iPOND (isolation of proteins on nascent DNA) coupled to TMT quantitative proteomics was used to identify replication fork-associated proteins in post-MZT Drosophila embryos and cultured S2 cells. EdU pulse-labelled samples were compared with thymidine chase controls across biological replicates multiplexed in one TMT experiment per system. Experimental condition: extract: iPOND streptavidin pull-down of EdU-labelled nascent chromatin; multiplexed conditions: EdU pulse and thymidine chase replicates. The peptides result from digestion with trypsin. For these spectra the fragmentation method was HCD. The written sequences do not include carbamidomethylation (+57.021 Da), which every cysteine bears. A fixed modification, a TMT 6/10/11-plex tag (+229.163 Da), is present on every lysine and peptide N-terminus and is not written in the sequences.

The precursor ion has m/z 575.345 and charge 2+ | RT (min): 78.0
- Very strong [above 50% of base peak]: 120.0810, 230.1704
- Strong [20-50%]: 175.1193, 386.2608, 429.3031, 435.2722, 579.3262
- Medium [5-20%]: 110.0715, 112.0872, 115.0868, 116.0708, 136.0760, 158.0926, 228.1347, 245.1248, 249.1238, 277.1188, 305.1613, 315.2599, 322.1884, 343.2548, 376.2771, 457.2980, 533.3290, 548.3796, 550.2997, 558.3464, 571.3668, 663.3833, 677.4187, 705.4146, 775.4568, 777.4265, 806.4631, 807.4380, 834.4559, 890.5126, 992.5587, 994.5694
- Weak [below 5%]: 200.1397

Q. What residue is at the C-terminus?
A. R, arginine.

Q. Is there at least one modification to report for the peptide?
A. No.

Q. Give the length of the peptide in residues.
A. It has 8 residues.

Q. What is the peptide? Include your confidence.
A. ILDFGLSR - secure, 98%

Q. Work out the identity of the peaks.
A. y1 at 175.12, y5 at 579.33, y7 at 807.44, b1 at 343.25, b3 at 571.37, b5 at 775.46, y1-NH3 at 158.09, y2-NH3 at 245.12, a1 at 315.26, imm. R-NH3 at 112.09, imm. F at 120.08, intact tag at 230.17

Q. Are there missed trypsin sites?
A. No.

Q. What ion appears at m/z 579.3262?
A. The ion observed at m/z 579.3262 is y5. It represents the last 5 residues (FGLSR), charge 1+.